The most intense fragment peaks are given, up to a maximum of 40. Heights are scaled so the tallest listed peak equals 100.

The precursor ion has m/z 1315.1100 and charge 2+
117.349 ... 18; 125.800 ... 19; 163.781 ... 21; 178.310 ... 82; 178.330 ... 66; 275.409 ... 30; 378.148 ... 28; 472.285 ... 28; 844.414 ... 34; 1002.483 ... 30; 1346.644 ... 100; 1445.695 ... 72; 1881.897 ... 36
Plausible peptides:
#1 ELESAFASSDFVGSSLSATSSSTSFK: 60%
Neutral mass: 2628.205 Da
Fragment assignments: y8 = 844.414, y10 = 1002.483, y14 = 1346.644, y15 = 1445.695, y19 = 1881.897

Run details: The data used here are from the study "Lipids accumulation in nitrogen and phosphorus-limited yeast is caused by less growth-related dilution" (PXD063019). Organisms in this study: Yarrowia lipolytica and Rhodotorula toruloides. Sample details: strain: IFO0880; material: cells; method: label-free data-dependent acquisition, Orbitrap Fusion Lumos. The proteins were cleaved with trypsin. Fragmented by HCD.